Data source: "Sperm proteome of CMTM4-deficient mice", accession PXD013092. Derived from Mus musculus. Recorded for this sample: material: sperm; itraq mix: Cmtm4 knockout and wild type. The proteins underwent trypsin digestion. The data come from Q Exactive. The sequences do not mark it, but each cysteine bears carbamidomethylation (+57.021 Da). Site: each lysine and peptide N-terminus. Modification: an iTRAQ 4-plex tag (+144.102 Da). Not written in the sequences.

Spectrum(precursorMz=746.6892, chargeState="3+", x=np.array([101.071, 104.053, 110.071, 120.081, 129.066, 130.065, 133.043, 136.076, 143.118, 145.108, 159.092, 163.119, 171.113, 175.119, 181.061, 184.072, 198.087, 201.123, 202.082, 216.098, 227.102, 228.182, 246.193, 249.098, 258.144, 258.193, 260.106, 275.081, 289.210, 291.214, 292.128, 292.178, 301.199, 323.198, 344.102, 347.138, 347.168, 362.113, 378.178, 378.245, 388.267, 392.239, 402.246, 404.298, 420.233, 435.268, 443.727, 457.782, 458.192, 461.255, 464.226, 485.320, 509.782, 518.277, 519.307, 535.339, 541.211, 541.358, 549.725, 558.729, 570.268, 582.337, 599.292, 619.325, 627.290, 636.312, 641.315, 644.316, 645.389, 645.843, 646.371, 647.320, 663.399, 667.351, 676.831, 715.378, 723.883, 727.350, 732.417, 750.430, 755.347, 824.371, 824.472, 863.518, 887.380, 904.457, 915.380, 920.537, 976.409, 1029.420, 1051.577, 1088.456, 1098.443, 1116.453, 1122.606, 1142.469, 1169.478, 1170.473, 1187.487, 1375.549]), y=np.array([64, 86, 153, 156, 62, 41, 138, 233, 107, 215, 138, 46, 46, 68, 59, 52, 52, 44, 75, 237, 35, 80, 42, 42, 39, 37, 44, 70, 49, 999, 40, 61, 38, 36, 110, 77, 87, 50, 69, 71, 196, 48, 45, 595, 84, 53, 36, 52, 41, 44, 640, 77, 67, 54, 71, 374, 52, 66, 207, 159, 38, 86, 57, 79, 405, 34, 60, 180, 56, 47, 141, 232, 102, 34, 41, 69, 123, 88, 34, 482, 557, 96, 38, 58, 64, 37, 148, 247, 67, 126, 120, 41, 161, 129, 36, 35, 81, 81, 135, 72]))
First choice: FGDYQCNSAMGISQMLK
Estimated probability: 0.99
Chemical formula: C90[13C]6H152N24[15N]2O29S3
Calculated monoisotopic mass: 2237.0523 Da
Precursor mass error: -2.9 ppm
Explained intensity: 68%
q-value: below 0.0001
Protein match: Arginine--tRNA ligase, cytoplasmic (Rars1, Q9D0I9)
Residues: 110-126
Organism: Mus musculus
Observed mass: 2237.046 Da
Residues the ladder does not order: G2-D3
Fragment annotation: 291.21 is y(1)+ +K; 404.30 is y(2)+ +L; 535.34 is y(3)+ +M; 663.40 is y(4)+ +Q; 750.43 is y(5)+ +S; 863.52 is y(6)+ +I; 920.54 is y(7)+ +G; 1051.58 is y(8)+ +M; 1122.61 is y(9)+ +A; 292.18 is b(1)+ +F; 464.23 is b(3)+ +GD; 627.29 is b(4)+ +Y; 755.35 is b(5)+ +Q; 915.38 is b(6)+ +C; 1029.42 is b(7)+ +N; 1116.45 is b(8)+ +S; 1187.49 is b(9)+ +A; 1375.55 is b(11)+ +MG; 645.39 is y(4)-H2O+; 646.37 is y(4)-NH3+; 732.42 is y(5)-H2O+; 1098.44 is b(8)-H2O+; 1169.48 is b(9)-H2O+; 1170.47 is b(9)-NH3+; 599.29 is a(4)+; 727.35 is a(5)+; 887.38 is a(6)+; 1088.46 is a(8)+; 143.12 is internal-GI-CO; 171.11 is internal-GI; 184.07 is internal-NS-H2O; 198.09 is internal-SQ-H2O; 201.12 is internal-IS; 202.08 is internal-NS; 216.10 is internal-SQ; 258.14 is internal-GIS; 260.11 is internal-QM; 275.08 is internal-CN; 292.13 is internal-YQ; 344.10 is internal-CNS-H2O; 347.14 is internal-SQM; 362.11 is internal-CNS; 101.07 is Imm-Q; 104.05 is Imm-M; 120.08 is Imm-F; 133.04 is Imm-C(cam); 136.08 is Imm-Y; 145.11 is tag ion